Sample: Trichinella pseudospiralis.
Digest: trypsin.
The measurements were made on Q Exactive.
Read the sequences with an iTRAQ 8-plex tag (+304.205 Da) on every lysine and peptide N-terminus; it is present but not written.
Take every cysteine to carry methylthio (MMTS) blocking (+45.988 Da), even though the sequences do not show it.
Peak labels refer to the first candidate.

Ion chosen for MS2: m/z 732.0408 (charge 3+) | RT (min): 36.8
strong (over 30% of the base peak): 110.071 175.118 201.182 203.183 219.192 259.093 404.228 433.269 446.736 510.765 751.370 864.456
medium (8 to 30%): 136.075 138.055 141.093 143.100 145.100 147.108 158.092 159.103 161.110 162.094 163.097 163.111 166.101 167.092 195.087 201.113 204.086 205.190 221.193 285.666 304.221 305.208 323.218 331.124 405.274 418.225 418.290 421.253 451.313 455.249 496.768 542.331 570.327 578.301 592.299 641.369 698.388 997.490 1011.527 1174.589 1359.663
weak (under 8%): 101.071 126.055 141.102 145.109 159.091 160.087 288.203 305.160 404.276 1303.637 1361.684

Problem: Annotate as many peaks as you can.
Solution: 101.07 (immonium Q); 110.07 (immonium H); 136.08 (immonium Y); 158.09 (y1-NH3+); 167.09 (int GH-CO); 175.12 (y1+); 195.09 (int GH); 285.67 (b2++); 305.16 (y2-NH3+); 331.12 (int SNE); 404.23 (y3-NH3+); 405.27 (a1+); 418.23 (b5++); 421.25 (y3+); 433.27 (b1+); 446.74 (b6++); 510.77 (b7++); 542.33 (a2+); 570.33 (b2+); 592.30 (b8++); 641.37 (b3+); 698.39 (b4+); 751.37 (y6+); 864.46 (y7+); 1011.53 (y8+); 1174.59 (y9+); 1359.66 (y11+)

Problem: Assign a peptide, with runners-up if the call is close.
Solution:
- QHAGHGQYFISNEVFR (firm, 99%)

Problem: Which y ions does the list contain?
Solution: y1, y3, y6, y7, y8, y9 and y11.

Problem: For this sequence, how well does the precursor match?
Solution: The expected m/z is 732.0414, making the error -0.8 ppm.

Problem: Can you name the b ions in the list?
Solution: b1, b2, b3, b4, b5, b6, b7 and b8.